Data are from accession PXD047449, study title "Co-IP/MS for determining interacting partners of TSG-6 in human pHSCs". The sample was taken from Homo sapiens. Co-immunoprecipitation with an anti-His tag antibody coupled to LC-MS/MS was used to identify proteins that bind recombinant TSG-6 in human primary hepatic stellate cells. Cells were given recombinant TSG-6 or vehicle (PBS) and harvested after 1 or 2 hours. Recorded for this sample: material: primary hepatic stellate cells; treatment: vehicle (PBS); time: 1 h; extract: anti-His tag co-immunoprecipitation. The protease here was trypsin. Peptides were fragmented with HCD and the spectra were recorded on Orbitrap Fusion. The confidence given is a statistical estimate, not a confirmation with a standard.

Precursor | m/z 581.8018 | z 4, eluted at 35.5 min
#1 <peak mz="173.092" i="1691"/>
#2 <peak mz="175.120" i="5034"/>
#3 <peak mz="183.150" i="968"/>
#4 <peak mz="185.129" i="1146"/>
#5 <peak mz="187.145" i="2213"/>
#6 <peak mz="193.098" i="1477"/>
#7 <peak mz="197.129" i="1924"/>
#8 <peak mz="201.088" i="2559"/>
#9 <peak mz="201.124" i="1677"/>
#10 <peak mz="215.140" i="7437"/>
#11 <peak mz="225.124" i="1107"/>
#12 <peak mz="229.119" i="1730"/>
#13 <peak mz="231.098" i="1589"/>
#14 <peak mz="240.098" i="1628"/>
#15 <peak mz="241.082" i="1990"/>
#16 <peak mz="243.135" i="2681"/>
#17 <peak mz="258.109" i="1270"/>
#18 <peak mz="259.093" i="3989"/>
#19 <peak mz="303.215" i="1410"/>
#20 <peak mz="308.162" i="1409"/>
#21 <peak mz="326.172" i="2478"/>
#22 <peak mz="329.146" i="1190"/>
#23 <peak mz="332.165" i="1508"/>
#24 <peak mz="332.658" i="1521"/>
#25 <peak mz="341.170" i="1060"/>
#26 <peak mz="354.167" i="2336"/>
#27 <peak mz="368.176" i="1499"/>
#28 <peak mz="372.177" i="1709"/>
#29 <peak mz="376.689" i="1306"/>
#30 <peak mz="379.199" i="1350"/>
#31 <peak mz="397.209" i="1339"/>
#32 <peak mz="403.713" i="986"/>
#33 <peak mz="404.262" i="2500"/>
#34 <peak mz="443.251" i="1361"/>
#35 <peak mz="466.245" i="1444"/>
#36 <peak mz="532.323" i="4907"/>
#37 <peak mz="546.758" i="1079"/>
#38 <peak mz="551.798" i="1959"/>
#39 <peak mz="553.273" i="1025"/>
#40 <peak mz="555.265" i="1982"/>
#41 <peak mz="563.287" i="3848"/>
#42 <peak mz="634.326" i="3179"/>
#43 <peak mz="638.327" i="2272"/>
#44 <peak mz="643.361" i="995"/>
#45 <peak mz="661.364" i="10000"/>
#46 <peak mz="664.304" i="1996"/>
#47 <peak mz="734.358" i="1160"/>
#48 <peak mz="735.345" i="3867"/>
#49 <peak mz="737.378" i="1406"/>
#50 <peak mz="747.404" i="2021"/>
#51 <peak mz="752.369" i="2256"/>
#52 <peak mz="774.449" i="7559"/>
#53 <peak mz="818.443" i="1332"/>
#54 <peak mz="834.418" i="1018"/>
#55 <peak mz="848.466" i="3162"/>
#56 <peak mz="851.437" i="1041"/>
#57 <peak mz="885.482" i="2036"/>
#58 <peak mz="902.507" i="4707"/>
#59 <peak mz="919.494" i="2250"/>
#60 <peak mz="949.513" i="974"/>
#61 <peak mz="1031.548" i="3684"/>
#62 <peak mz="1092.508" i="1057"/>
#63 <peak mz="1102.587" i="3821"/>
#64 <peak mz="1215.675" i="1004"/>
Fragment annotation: 175.12 = y1+ | 303.22 = y2+ | 404.26 = y3+ | 532.32 = y4+ | 661.36 = y5+ | 774.45 = y6+ | 902.51 = y7+ | 1031.55 = y8+ | 1102.59 = y9+ | 551.80 = y9++ | 1215.68 = y10+ | 737.38 = y12++ | 466.25 = b3+ | 553.27 = b4+ | 341.17 = b5++ | 752.37 = b6+ | 376.69 = b6++ | 851.44 = b7+ | 555.27 = b9++ | 885.48 = y7-NH3+ | 664.30 = b5-NH3+ | 332.17 = b5-H2O++ | 332.66 = b5-NH3++ | 734.36 = b6-H2O+ | 735.35 = b6-NH3+ | 368.18 = b6-NH3++ | 834.42 = b7-NH3+ | 1092.51 = b9-NH3+ | 546.76 = b9-NH3++ | 638.33 = b11-H2O++ | 173.09 = int AE-CO | 185.13 = int LA | 201.09 = int AE | 201.12 = int VE-CO | 215.14 = int EL-CO | 225.12 = int EL-H2O | 229.12 = int VE | 231.10 = int EE-CO | 240.10 = int EQ-H2O | 241.08 = int EE-H2O | 243.14 = int EL | 258.11 = int EQ | 259.09 = int EE | 329.15 = int AEQ | 354.17 = int EEL-H2O | 372.18 = int EEL
Putative peptide: QK(lac)HSQAVEELAEQLEQTKR [75%]